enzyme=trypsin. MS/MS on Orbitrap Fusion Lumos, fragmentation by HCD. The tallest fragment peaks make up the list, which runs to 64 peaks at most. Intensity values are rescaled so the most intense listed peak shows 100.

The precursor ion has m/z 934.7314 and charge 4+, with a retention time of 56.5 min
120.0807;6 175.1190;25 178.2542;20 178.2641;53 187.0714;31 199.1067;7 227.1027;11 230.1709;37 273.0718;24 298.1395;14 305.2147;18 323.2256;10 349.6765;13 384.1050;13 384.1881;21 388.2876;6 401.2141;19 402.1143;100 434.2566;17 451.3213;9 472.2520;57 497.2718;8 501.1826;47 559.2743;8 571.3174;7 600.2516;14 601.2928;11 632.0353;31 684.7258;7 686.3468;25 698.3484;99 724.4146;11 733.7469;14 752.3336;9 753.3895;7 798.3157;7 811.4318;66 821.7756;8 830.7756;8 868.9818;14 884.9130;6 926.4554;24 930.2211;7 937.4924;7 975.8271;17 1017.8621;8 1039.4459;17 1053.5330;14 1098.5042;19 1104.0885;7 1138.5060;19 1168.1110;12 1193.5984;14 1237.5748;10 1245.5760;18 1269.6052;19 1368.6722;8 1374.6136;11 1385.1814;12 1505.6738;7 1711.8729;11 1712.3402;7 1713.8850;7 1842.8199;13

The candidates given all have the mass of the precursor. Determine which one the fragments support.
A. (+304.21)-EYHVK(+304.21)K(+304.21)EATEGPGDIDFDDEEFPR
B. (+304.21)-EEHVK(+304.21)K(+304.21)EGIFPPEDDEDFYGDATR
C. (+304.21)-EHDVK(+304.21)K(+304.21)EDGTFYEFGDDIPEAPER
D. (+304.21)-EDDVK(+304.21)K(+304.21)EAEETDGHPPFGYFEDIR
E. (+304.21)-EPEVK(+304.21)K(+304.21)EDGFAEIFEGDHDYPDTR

Answer: C
Matched fragment ions of the b and y series: 2 for A, 2 for B, 20 for C, 2 for D and 2 for E.

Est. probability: 99%
Peaks accounted for:
- y1 +R, 175.12
- y3 +PE, 401.21
- y4 +A, 472.25
- y5 +E, 601.29
- y6 +P, 698.35
- y6(2+), 349.68
- y7 +I, 811.43
- y8 +D, 926.46
- y10 +GD, 1098.50
- y11 +F, 1245.58
- y12 +E, 1374.61
- y16, 1842.82
- b1 +(+304.21)-E, 434.26
- b2 +H, 571.32
- b3 +D, 686.35
- b8(3+), 632.04
- b10(3+) +GT, 684.73
- b11(3+) +F, 733.75
- b16(3+), 937.49
- b17(3+) +D, 975.83
- y3-17, 384.19
- parent-18(4+), 930.22
- PE-28 internal, 199.11
- PE internal, 227.10
- PEA internal, 298.14
- imm F, 120.08
- tag ion, 305.21